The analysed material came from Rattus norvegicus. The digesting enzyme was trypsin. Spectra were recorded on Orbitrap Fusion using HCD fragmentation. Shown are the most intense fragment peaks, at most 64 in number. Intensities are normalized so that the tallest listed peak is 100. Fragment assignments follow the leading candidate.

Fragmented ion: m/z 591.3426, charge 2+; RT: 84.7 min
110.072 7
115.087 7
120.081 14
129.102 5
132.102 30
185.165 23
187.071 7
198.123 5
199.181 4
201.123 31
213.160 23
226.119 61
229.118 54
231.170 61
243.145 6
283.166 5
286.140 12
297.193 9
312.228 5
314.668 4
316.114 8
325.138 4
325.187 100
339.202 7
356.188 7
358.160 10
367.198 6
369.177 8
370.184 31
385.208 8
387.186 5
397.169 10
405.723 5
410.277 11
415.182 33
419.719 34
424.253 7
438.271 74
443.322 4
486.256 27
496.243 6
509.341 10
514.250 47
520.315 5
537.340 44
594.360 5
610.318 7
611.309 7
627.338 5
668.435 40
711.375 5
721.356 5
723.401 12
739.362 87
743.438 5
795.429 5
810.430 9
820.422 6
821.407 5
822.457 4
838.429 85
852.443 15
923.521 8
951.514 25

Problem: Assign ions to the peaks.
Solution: 132.102 (y1), 231.170 (y2), 443.322 (y4), 668.435 (y6), 229.118 (b2), 358.160 (b3), 415.182 (b4), 514.250 (b5), 611.309 (b6), 739.362 (b7), 838.429 (b8), 951.514 (b9), 213.160 (y2-H2O), 397.169 (b4-H2O), 496.243 (b5-H2O), 721.356 (b7-H2O), 820.422 (b8-H2O), 821.407 (b8-NH3), 201.123 (a2), 387.186 (a4), 486.256 (a5), 810.430 (a8), 923.521 (a9), 187.071 (internal EG), 198.123 (internal PQ-CO), 226.119 (internal PQ), 286.140 (internal EGV), 312.228 (internal VLV), 316.114 (internal EEG), 325.187 (internal VPQ), 424.253 (internal VPQV), 438.271 (internal PQVL), 537.340 (internal PQVLV)

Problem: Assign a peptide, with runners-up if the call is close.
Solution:
1. VEEGVPQVLVL (prob. 99%)

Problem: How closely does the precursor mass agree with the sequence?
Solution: Expected m/z 591.3424; deviation +0.3 ppm.

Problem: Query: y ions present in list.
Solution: y1, y2, y4 and y6.